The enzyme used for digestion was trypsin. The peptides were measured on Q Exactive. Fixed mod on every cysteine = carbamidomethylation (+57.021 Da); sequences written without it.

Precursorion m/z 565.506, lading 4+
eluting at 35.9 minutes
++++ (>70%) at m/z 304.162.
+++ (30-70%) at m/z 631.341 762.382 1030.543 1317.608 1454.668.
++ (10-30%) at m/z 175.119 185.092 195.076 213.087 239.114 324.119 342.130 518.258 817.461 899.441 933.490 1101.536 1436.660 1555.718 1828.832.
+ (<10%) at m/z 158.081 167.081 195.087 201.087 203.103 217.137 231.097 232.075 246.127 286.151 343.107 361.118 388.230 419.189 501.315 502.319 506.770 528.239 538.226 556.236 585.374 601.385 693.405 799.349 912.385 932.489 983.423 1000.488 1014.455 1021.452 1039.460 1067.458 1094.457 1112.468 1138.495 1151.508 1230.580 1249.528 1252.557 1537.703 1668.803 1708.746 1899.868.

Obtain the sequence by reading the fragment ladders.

From precursor m/z 565.506 and charge 4+, the neutral mass comes to 2257.995 Da.

Start at 19.018 (water plus a proton) and follow the y series from the C-terminus:
y1 175.119: +156.101 = R
y2 304.162: +129.043 = E
y3 419.189: +115.027 = D
y4 518.258: +99.069 = V
y5 631.341: +113.083 = L/I
y6 762.382: +131.041 = M
y7 899.441: +137.059 = H
y8 1000.488: +101.047 = T
y9 1101.536: +101.048 = T
y10 1230.580: +129.044 = E
y11 1317.608: +87.028 = S
y12 1454.668: +137.060 = H
y13 1555.718: +101.050 = T
y14 1668.803: +113.085 = L/I
y15 1828.832: +160.029 = C(+57.02)
y16 1899.868: +71.036 = A
What is left from the last y ion to MH+: 359.13 = a gap, not read here

Result: [gap 359.13]ACLTHSETTHMLVDER, incomplete where a mass is shown. L is written for L/I.

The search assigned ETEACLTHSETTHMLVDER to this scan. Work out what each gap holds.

359.13 Da is ETE, whose residues add up to 359.133.
Peptide mass: 2257.994 Da (calculated).

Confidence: high, 99%
Annotated peaks: y1 175.119, int. EA 201.087, a2 203.103, b2-H2O 213.087, b2 231.097, int. AC 232.075, int. TH 239.114, y2-H2O 286.151, y2 304.162, b3-H2O 342.130, int. EAC-H2O 343.107, int. EAC 361.118, y3 419.189, y4 518.258, y5 631.341, y6 762.382, y7 899.441, y8 1000.488, y9 1101.536, y10 1230.580, y11 1317.608, y12-H2O 1436.660, y12 1454.668, y13-H2O 1537.703, y13 1555.718, y14 1668.803, y15 1828.832, y16 1899.868